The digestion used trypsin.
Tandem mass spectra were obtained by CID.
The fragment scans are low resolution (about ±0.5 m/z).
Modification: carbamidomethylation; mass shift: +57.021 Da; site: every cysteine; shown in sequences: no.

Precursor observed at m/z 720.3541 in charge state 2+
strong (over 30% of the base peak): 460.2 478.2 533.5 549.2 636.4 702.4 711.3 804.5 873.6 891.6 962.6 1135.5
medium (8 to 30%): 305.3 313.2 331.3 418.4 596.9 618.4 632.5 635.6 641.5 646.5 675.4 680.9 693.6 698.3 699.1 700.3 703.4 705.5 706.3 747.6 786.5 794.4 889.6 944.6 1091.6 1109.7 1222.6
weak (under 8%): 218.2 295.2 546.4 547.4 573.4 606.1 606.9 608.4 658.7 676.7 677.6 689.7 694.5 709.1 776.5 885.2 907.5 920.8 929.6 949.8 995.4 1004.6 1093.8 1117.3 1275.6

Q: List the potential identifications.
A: (carb)-DATFASGTLDLSAK (prob. 90%)

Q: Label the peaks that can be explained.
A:
| m/z | ion |
|---|---|
| 218.2 | y2 +AK |
| 305.3 | y3 +S |
| 418.4 | y4 +L |
| 533.5 | y5 +D |
| 646.5 | y6 +L |
| 747.6 | y7 +T |
| 804.5 | y8 +G |
| 891.6 | y9 +S |
| 962.6 | y10 +A |
| 1109.7 | y11 +F |
| 606.1 | y12++ +T |
| 641.5 | y13++ +A |
| 331.3 | b3 +(carb)-DAT |
| 478.2 | b4 +F |
| 549.2 | b5 +A |
| 636.4 | b6 +S |
| 693.6 | b7 +G |
| 794.4 | b8 +T |
| 907.5 | b9 +L |
| 1135.5 | b11 +DL |
| 1222.6 | b12 +S |
| 786.5 | y8-H2O |
| 944.6 | y10-H2O |
| 1091.6 | y11-H2O |
| 546.4 | y11-H2O++ |
| 596.9 | y12-H2O++ |
| 632.5 | y13-H2O++ |
| 313.2 | b3-H2O |
| 460.2 | b4-H2O |
| 618.4 | b6-H2O |
| 675.4 | b7-H2O |
| 776.5 | b8-H2O |
| 889.6 | b9-H2O |
| 1004.6 | b10-H2O |
| 1275.6 | b13-H2O |
| 608.4 | a6 |
| 711.3 | p-H2O++ |
| 694.5 | b7 isotope |

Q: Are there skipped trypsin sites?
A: Zero.